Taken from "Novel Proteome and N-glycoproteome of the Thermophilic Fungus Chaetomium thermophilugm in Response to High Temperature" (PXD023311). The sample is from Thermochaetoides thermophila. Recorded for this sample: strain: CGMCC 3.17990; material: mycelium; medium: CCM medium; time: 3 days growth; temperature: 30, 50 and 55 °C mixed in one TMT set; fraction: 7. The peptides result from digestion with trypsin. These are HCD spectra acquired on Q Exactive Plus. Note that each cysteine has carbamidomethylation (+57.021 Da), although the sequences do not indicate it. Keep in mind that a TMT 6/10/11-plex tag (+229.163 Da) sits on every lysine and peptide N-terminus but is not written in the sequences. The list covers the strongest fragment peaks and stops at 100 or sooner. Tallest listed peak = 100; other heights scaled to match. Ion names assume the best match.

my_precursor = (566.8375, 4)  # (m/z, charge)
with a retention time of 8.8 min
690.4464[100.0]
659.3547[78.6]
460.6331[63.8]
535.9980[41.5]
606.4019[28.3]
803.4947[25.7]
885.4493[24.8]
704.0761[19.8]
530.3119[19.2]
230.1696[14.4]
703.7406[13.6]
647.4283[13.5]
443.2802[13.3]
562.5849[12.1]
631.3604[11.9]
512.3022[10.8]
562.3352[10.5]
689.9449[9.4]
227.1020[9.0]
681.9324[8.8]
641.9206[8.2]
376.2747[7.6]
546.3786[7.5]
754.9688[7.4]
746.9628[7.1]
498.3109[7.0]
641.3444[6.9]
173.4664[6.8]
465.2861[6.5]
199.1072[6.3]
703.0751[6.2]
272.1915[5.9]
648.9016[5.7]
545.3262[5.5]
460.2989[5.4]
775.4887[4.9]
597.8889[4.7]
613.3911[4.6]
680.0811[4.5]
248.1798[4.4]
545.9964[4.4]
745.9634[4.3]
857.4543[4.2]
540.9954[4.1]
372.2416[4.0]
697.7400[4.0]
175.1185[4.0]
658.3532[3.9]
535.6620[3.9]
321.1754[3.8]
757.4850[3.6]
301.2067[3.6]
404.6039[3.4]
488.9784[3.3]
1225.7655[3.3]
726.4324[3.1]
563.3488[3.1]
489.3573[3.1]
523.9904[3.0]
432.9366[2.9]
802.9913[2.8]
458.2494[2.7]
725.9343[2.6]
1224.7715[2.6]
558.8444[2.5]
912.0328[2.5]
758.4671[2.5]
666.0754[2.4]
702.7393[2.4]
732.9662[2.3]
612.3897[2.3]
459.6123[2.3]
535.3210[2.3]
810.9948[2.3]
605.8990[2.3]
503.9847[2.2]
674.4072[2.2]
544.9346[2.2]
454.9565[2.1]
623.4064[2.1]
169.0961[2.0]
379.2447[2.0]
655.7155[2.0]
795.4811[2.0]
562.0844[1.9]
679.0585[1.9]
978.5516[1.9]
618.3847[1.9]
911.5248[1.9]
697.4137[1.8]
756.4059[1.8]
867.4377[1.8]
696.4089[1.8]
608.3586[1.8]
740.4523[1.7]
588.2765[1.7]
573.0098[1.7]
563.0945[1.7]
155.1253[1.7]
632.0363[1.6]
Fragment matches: 175.12 is y1 +R; 757.49 is y4 +PQK; 379.24 is y4 2+; 606.40 is y6 2+ +PK; 404.60 is y6 3+; 641.92 is y7 2+ +A; 690.45 is y8 2+ +P; 460.63 is y8 3+; 754.97 is y9 2+ +E; 803.49 is y10 2+ +P; 536.00 is y10 3+; 911.52 is y12 2+ +SE; 301.21 is b1 +A; 372.24 is b2 +A; 443.28 is b3 +A; 530.31 is b4 +S; 659.35 is b5 +E; 756.41 is b6 +P; 885.45 is b7 +E; 697.41 is b14 3+; 597.89 is y6-NH3 2+; 681.93 is y8-NH3 2+; 745.96 is y9-H2O 2+; 512.30 is b4-H2O; 641.34 is b5-H2O; 867.44 is b7-H2O; 631.36 is a5; 857.45 is a7; 562.34 is p-H2O 4+; 562.58 is p-NH3 4+; 169.10 is internal-PA; 199.11 is internal-EP-CO; 227.10 is internal-EP; 623.41 is internal-PAPK; 230.17 is tag ion; 912.03 is y12 2+ 13C
Sequence: AAASEPEPAPKPQKR, probability 99%
Precursor mass error: -2.1 ppm
Bonds covered: 11 of 14
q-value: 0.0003